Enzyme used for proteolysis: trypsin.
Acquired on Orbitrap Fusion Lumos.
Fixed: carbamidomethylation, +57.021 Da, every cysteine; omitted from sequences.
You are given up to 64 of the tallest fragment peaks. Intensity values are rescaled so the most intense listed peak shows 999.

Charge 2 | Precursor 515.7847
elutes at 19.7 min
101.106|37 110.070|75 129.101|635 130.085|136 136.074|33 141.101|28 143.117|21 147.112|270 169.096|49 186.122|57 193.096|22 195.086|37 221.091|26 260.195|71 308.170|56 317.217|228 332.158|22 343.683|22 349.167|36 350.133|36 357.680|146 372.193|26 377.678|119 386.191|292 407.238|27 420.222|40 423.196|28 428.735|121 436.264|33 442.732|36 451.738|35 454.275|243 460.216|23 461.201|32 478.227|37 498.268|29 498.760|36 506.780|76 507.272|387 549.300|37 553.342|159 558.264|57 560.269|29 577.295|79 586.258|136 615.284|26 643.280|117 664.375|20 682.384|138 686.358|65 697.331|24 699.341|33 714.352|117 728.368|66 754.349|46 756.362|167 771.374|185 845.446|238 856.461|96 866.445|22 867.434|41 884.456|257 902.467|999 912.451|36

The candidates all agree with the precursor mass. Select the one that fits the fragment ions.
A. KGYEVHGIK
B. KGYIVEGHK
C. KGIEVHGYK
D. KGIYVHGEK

A, KGYEVHGIK. How many b and y ions does each candidate match? 18 for A, 8 for B, 8 for C and 7 for D.

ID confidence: 0.99
Ions assigned:
147.112 y1
260.195 y2
317.217 y3
454.275 y4
553.342 y5
682.384 y6
845.446 y7
902.467 y8
451.738 y8²⁺
186.122 b2
478.227 b4
577.295 b5
714.352 b6
357.680 b6²⁺
771.374 b7
386.191 b7²⁺
884.456 b8
442.732 b8²⁺
129.101 y1-H2O
130.085 y1-NH3
436.264 y4-H2O
664.375 y6-H2O
169.096 b2-NH3
332.158 b3-NH3
460.216 b4-H2O
461.201 b4-NH3
560.269 b5-NH3
697.331 b6-NH3
349.167 b6-NH3²⁺
754.349 b7-NH3
377.678 b7-NH3²⁺
866.445 b8-H2O
867.434 b8-NH3
101.106 a1
549.300 a5
686.358 a6
856.461 a8
506.780 p-H2O²⁺
507.272 p-NH3²⁺
193.096 GY-CO internal
195.086 HG internal
221.091 GY internal
308.170 HGI internal
350.133 GYE internal
407.238 VHGI internal
423.196 EVHG internal
110.070 immonium H
136.074 immonium Y